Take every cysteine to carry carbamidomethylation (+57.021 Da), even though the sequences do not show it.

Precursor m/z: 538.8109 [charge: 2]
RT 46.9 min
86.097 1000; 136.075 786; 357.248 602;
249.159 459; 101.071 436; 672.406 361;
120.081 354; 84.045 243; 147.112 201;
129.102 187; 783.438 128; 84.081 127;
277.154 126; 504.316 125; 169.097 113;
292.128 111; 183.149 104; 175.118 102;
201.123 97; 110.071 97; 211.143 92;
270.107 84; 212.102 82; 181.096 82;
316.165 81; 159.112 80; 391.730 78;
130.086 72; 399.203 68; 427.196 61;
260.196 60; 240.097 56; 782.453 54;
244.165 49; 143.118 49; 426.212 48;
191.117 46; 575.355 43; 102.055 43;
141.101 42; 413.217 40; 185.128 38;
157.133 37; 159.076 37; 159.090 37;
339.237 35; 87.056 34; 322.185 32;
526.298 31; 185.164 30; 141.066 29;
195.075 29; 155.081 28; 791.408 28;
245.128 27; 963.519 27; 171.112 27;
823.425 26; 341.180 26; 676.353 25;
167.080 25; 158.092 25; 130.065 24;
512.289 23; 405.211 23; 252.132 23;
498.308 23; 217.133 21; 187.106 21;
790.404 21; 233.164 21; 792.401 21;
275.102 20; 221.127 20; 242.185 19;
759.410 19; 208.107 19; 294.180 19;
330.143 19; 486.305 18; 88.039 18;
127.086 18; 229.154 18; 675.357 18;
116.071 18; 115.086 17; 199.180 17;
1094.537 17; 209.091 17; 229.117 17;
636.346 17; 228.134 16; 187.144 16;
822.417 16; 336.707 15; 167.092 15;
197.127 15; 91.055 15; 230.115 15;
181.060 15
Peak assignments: y1+ (147.112) | y2+ (260.196) | y3+ (357.248) | y4+ (504.316) | y5+ (575.355) | y6+ (672.406) | y6++ (336.707) | y8+ (963.519) | b2+ (277.154) | b3+ (405.211) | y1-H2O+ (129.102) | y1-NH3+ (130.086) | y2-H2O+ (242.185) | y3-H2O+ (339.237) | y4-H2O+ (486.305) | y7-NH3+ (783.438) | a2+ (249.159) | internal PA-CO (141.101) | internal PA (169.097) | internal PL-CO (183.149) | internal PL (211.143) | internal FP-CO (217.133) | internal FP (245.128) | internal YQ (292.128) | internal PAF (316.165) | internal PAFP (413.217) | internal PAFPL (526.298) | Imm-Q-NH3 (84.045) | Imm-K-NH3 (84.081) | Imm-L/I (86.097) | Imm-Q (101.071) | Imm-F (120.081) | Imm-Y (136.075)
Sequence: IYQPAFPLK, firm, 99%
Mods: none | Elemental formula: C54H81N11O12 | Intensity explained: 73% | Backbone bonds with an ion: 8 of 8 | Protein match: MGS-like domain-containing protein (PHATRDRAFT_23429, B7GBN9) | Protein positions: 224-232 | Order taken from the database: none

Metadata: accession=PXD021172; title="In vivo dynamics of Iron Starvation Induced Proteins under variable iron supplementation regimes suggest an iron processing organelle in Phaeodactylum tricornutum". Organism(s): Phaeodactylum tricornutum. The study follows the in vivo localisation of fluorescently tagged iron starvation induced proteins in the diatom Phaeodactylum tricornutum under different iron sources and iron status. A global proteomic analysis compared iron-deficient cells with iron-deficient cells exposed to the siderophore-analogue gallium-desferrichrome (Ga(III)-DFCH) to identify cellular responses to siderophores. Recorded for this sample: material: cells. Digest: trypsin. Mass spectrometer used: Q Exactive Plus.